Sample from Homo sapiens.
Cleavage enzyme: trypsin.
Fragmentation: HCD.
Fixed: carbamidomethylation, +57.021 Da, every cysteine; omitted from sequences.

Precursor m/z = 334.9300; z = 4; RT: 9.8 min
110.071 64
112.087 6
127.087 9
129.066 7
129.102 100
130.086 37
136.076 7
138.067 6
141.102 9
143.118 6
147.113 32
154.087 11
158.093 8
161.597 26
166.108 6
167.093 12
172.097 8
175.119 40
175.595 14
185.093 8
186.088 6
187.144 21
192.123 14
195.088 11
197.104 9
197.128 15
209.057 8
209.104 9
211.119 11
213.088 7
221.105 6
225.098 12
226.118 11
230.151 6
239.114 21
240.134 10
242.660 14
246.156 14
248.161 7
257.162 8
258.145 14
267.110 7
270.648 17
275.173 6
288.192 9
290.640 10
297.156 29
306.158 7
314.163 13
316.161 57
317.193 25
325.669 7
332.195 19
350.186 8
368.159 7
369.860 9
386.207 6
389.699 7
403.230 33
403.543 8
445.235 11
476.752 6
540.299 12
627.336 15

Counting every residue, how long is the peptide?
12 residues long.

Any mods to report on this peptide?
Modifications to report: none.

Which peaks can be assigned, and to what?
y1 +K 147.113 | y2 +Q 275.173 | y3 +G 332.195 | y4 +A 403.230 | y5 +H 540.299 | y5(2+) 270.648 | y6(2+) +S 314.163 | y10(3+) 369.860 | y11(3+) +T 403.543 | b2 +KT 230.151 | y1-18 129.102 | y1-17 130.086 | y2-18 257.162 | y2-17 258.145 | y4-17 386.207 | y9-18(2+) 476.752 | b3-17 350.186 | b3-17(2+) 175.595 | b5-17(2+) 290.640 | internal THE 368.159 | immonium H 110.071

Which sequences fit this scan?
KTHETLSHAGQK - 99%

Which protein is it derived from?
Tumor protein D53 (TPD52L1, Q16890), residues 98 to 109.

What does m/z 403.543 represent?
That's y11(3+) at m/z 403.543, in other words the last 11 residues (THETLSHAGQK), charge 3+.

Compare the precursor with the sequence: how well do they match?
Theory gives m/z 334.9297; the error is then +1.0 ppm.